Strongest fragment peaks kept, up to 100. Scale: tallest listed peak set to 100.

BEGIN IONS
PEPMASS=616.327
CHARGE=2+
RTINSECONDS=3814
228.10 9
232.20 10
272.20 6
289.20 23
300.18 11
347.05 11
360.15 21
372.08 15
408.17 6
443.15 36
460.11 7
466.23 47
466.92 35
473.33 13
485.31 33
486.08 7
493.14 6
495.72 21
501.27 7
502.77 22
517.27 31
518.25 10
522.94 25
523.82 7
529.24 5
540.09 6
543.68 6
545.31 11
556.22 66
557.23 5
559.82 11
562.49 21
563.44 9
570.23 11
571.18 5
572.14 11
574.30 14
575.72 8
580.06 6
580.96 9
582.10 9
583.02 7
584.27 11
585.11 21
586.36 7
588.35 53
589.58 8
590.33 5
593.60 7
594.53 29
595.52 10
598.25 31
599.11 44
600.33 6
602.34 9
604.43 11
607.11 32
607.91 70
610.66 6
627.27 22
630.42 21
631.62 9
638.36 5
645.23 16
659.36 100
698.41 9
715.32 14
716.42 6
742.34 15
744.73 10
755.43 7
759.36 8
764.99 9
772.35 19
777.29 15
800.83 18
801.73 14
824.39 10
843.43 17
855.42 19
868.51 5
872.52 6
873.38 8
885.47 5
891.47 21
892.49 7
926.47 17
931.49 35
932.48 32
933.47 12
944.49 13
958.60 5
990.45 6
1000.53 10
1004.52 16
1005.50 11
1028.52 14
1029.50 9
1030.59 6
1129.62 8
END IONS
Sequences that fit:
  INLNM(ox)IGLDGR | 0.99
PTMs: oxidation on M5; Elemental formula: C51H90N16O17S; Explained intensity: 22%; Bonds covered: 9 of 10; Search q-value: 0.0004; Organism: Escherichia coli; Neutral mass: 1230.639 Da; Order not shown by the fragments: G10-R11
Fragment matches: b2 = 228.10, y2 = 232.20, y3 = 347.05, y4 = 460.11, y9²⁺ = 502.77, y5 = 517.27, y5+i = 518.25, y10²⁺ = 559.82, b5-H2O = 584.27, b5 = 602.34, prec-H2O²⁺ = 607.11, y6 = 630.42, y6+i = 631.62, b6-NH3 = 698.41, b6 = 715.32, b6+i = 716.42, b7-NH3 = 755.43, y7-H2O = 759.36, b7 = 772.35, y7 = 777.29, b8-NH3 = 868.51, y8-H2O = 873.38, b8 = 885.47, y8 = 891.47, y8+i = 892.49, b9 = 1000.53, y9 = 1004.52, y9+i = 1005.50

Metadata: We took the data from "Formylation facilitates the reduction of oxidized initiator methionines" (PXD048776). Sample source (organism): Escherichia coli. Recorded for this sample: method: C18 nanoLC, Orbitrap Fusion Lumos, positive mode, DDA CID. The proteins had been digested by trypsin. The data were collected using CID fragmentation. Fragment masses are of low resolution, good to about 0.5 m/z.